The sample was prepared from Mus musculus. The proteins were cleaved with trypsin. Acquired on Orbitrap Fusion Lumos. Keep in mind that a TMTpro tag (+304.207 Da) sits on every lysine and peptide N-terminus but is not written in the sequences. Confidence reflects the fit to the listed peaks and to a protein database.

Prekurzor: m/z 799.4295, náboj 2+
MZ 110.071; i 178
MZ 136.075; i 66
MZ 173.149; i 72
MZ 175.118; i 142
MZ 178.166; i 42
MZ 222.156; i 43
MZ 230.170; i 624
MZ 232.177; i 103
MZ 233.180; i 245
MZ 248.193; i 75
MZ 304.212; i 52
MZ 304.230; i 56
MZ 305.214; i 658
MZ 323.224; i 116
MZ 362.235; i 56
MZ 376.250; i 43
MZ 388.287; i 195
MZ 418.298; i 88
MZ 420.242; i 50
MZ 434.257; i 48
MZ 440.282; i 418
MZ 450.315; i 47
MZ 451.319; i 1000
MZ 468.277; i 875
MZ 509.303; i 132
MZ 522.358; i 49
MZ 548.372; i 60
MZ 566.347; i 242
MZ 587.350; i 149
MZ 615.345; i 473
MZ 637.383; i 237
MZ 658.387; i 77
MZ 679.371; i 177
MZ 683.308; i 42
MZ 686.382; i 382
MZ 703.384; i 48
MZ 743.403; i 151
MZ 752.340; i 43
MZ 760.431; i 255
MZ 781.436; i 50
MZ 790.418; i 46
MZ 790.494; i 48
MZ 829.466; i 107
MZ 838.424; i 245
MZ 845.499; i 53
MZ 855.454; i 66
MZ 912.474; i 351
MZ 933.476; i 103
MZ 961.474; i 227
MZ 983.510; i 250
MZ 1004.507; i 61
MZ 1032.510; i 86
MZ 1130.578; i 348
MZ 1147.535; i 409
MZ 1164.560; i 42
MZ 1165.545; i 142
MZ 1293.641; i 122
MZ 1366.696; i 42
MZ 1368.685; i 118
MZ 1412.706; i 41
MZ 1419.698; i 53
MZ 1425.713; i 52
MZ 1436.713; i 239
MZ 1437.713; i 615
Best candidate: YFAGW[Dioxidation]ADK (90%)
Modified residues: dioxidation on W5 | Backbone bonds with an ion: 7 of 7
Identified fragments: 451.319 -> y1 +K; 566.347 -> y2 +D; 637.383 -> y3 +A; 855.454 -> y4 +W[Dioxidation]; 912.474 -> y5 +G; 983.510 -> y6 +A; 1130.578 -> y7 +F; 468.277 -> b1 +Y; 615.345 -> b2 +F; 686.382 -> b3 +A; 743.403 -> b4 +G; 961.474 -> b5 +W[Dioxidation]; 1032.510 -> b6 +A; 1147.535 -> b7 +D; 838.424 -> y4-NH3; 440.282 -> a1; 587.350 -> a2; 658.387 -> a3; 933.476 -> a5; 790.418 -> precursor-H2O^2; 136.075 -> immonium Y; 305.214 -> intact tag